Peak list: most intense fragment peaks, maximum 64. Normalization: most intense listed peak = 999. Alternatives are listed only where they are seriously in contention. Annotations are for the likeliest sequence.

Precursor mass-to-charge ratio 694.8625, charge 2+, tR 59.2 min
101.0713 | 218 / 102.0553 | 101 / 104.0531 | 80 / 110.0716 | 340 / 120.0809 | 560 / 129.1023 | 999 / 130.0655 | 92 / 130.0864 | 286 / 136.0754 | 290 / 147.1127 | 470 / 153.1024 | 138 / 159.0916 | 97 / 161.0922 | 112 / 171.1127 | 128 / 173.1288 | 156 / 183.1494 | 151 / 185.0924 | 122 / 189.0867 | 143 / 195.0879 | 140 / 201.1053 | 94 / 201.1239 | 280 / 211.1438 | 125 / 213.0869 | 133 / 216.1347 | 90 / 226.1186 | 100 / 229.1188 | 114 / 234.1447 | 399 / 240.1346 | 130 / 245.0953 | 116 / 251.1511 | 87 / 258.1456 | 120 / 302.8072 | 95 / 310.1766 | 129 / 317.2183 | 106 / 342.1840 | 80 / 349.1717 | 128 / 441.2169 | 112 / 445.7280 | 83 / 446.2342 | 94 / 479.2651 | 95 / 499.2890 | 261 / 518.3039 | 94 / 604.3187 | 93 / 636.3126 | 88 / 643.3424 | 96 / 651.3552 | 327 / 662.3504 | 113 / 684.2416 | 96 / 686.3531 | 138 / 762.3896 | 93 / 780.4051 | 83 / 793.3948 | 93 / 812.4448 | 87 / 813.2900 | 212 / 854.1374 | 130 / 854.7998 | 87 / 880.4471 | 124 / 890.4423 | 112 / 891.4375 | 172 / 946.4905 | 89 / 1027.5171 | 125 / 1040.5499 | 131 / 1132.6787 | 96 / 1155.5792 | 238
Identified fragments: 102.06 -> immonium E, 129.10 -> y1-H2O, 130.09 -> y1-NH3, 147.11 -> y1, 159.09 -> immonium W, 216.13 -> y2-H2O, 234.14 -> y2, 349.17 -> y3, 686.35 -> precursor-NH3²⁺, 812.44 -> b6, 1040.55 -> b8, 1155.58 -> b9
Candidate: NERLWLLDDSK
How sure: very likely
Modified residues: none; Molecular formula: C61H97N17O20; Theoretical neutral mass: 1387.7096 Da; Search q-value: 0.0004; Order not shown by the fragments: N1-L6, L7-D8

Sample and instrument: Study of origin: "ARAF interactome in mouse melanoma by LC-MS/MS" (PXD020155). Source species: Mus musculus. Recorded for this sample: strain: NRAS-mutated mouse melanoma cells; material: cultured melanoma cells; medium: HAM F-12 with 10% fetal bovine serum; extract: anti-ARAF immunoprecipitation, on-bead tryptic digest. The peptides result from digestion with trypsin. Spectra were acquired by HCD fragmentation; the instrument was Q Exactive HF-X.